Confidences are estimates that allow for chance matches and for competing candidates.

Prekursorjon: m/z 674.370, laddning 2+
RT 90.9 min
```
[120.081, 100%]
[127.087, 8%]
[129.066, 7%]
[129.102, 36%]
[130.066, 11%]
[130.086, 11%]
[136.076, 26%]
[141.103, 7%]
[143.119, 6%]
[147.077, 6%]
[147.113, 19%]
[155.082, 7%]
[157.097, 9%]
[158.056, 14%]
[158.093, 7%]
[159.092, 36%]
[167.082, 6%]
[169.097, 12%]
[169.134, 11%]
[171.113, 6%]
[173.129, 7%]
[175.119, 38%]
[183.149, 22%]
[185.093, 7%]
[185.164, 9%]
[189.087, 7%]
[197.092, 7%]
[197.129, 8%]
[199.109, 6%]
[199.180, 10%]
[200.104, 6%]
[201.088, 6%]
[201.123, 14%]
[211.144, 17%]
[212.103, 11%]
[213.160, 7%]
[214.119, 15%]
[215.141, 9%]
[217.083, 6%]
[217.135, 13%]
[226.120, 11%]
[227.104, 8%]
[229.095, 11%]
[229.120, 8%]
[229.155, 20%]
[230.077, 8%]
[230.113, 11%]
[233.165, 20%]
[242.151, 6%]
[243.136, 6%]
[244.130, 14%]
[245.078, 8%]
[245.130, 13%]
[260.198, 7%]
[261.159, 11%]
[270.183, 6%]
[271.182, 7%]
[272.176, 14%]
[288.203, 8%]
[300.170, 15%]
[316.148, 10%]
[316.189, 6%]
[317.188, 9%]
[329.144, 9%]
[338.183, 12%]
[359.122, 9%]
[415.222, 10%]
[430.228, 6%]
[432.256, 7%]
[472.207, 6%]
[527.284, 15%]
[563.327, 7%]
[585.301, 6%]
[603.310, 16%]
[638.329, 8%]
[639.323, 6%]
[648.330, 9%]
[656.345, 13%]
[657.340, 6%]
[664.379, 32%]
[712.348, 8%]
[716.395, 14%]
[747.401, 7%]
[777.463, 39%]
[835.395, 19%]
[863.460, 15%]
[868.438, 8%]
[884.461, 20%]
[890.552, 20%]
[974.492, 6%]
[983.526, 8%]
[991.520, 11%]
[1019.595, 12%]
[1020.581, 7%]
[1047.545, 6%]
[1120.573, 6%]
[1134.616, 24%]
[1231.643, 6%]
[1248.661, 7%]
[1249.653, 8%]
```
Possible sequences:
1. VNDELITQFIR: 50%
2. VNDELLTQFIR: 50%
Mass alone cannot separate the I and L versions.
Neutral mass: 1346.725 Da
Fragment assignments under the best match:
m/z 120.081: F immonium
m/z 777.463: y6+
m/z 175.119: y1+
m/z 664.379: y5+
m/z 1134.616: y9+
m/z 890.552: y7+
m/z 214.119: b2+
m/z 1019.595: y8+
m/z 329.144: b3+
m/z 359.122: int(NDE)
m/z 288.203: y2+
m/z 1248.661: y10+
m/z 158.093: y1-NH3+
m/z 563.327: y4+
m/z 197.092: b2-NH3+
m/z 1231.643: y10-NH3+
m/z 472.207: int(NDEL)

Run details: The sample was obtained from Sporothrix sp. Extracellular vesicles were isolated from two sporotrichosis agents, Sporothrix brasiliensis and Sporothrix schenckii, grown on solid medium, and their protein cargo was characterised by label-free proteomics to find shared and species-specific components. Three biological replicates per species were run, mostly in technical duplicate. Proteolysis: trypsin. MS2 spectra: HCD, acquired on Orbitrap Exploris 480.